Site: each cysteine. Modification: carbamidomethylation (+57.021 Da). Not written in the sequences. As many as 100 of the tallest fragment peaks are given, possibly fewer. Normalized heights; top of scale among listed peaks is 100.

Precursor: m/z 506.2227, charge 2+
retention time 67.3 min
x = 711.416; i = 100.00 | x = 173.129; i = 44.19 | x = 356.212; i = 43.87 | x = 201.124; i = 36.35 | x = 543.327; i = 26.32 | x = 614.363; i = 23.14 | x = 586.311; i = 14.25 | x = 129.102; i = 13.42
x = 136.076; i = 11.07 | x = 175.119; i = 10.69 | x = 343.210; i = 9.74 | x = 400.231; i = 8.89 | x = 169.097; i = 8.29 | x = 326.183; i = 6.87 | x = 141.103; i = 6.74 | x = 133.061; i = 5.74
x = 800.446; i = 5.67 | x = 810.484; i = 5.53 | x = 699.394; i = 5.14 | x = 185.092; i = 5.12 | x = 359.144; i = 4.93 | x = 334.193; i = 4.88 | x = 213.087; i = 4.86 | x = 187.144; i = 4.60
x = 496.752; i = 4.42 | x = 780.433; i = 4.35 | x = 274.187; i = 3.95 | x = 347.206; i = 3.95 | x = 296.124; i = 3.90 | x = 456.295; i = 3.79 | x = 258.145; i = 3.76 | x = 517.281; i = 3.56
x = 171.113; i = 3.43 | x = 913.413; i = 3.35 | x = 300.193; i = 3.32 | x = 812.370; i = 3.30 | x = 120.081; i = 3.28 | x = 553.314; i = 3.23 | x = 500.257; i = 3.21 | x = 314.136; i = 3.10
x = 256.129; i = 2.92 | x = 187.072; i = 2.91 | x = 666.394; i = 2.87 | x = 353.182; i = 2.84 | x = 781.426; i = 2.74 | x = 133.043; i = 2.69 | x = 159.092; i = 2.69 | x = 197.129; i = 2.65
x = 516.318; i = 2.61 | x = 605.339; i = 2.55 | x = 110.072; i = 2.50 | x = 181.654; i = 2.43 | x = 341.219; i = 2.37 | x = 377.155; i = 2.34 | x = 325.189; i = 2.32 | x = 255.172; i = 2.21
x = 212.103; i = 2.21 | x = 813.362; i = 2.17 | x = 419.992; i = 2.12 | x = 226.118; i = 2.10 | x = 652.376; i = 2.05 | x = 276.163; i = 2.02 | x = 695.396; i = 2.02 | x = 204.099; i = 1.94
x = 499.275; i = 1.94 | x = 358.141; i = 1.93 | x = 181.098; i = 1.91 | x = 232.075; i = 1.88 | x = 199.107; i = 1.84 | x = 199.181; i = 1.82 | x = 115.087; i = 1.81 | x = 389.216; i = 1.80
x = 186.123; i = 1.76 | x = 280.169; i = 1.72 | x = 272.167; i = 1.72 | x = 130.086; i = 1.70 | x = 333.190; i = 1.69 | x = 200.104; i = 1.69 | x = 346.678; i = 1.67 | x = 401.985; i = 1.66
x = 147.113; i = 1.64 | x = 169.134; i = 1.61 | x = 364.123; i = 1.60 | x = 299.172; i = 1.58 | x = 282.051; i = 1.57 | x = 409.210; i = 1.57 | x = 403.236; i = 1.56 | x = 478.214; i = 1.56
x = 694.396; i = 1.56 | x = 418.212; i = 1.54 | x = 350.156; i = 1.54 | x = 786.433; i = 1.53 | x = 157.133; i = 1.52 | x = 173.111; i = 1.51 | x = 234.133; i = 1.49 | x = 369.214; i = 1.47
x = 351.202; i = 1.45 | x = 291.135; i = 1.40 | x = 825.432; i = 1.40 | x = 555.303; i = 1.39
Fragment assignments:
m/z 133.061: y1 +N
m/z 204.099: y2 +A
m/z 200.104: b2 +QA
m/z 299.172: b3 +V
m/z 517.281: b5 +AF
m/z 187.072: y2-NH3
m/z 353.182: b4-NH3
m/z 499.275: b5-H2O
m/z 500.257: b5-NH3
m/z 120.081: Imm-F
m/z 133.043: Imm-C(cam)
What it could be: {"QAVAFMCAN": 0.65}

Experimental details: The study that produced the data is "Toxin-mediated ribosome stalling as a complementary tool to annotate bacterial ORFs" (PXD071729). Material from Mycobacterium tuberculosis H37Rv was analysed. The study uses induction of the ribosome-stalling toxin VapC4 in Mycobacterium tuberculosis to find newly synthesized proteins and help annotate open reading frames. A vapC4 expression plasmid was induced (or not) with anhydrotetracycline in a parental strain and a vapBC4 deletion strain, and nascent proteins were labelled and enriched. The proteins had been digested by trypsin. Note that the instrument was Orbitrap Eclipse.